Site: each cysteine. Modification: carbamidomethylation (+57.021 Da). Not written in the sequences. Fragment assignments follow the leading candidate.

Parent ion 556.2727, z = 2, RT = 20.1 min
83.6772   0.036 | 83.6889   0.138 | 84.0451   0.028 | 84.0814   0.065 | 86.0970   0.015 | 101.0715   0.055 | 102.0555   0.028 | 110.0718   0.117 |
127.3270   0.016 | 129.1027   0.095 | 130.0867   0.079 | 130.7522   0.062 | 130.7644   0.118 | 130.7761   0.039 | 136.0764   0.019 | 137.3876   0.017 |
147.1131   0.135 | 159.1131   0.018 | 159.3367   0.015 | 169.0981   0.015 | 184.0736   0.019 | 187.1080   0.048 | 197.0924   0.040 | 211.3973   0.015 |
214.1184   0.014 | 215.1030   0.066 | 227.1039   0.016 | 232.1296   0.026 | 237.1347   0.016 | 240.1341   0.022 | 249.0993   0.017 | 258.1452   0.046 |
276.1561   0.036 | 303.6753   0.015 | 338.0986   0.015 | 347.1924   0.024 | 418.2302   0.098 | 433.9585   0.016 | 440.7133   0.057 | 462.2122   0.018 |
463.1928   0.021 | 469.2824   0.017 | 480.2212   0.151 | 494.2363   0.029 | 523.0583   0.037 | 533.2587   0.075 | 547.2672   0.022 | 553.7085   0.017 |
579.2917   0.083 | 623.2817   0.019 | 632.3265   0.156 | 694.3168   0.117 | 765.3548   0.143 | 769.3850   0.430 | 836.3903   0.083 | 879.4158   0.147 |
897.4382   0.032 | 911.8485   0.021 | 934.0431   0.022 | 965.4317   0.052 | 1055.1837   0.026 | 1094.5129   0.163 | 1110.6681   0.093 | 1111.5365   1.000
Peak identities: 1111.5365 -> precursor, 769.3850 -> y7, 632.3265 -> y6, 480.2212 -> b4, 765.3548 -> b7, 110.0718 -> Imm-H, 579.2917 -> b5, 533.2587 -> y5, 101.0715 -> Imm-Q, 84.0451 -> Imm-E-H2O, 102.0555 -> Imm-E, 347.1924 -> y3, 547.2672 -> precursor-H2O++, 463.1928 -> b4-NH3, 86.0970 -> Imm-L/I
Shortlist:
  VENHVADQLS, 90%
Formula: C46H74N14O18
Intensity explained: 50%
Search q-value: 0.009
From protein: Integrator complex subunit 6 (INTS6, Q9UL03)
Organism: Homo sapiens
Neutral mass: 1110.531 Da
Stretches of unproven order: V1-N3, A6-D7, Q8-S10

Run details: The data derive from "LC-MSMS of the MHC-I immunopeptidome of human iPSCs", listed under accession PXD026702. The sample material stems from Homo sapiens. Sample conditions: strain: hiPSC22; material: cells; treatment: interferon gamma; dose: 40 ng/mL; time: 72 hours; extract: MHC class I immunoprecipitation (W6/32). There was no protease digestion in this experiment. Analysis was carried out on Q Exactive HF.